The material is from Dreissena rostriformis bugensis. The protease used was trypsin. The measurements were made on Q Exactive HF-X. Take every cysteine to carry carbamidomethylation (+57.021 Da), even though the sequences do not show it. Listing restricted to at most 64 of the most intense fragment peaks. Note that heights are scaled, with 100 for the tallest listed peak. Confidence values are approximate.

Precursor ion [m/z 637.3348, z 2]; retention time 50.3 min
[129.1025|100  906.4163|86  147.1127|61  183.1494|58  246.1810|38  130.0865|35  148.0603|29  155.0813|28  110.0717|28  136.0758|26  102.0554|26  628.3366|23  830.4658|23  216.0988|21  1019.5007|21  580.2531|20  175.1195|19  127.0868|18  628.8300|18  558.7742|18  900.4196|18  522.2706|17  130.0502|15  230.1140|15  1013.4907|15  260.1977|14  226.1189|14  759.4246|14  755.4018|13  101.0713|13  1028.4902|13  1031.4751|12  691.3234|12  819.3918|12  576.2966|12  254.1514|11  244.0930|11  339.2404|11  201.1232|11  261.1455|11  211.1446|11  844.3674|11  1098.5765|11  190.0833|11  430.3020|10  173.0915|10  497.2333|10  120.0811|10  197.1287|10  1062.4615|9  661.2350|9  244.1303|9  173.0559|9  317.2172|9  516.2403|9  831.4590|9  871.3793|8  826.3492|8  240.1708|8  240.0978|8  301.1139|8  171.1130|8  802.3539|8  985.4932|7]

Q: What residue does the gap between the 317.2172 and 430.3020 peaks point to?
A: Spacing 113.0848 -> leucine or isoleucine (L/I), residue mass 113.0841.

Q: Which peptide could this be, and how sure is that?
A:
  EADKADVDLAVK [99%]

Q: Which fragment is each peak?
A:
102.0554	a1
129.1025	y1-H2O
130.0865	y1-NH3
147.1127	y1
173.0915	a2
246.1810	y2
317.2172	y3
430.3020	y4
497.2333	b5-H2O
759.4246	y7
826.3492	b8-H2O
830.4658	y8
844.3674	b8
1028.4902	b10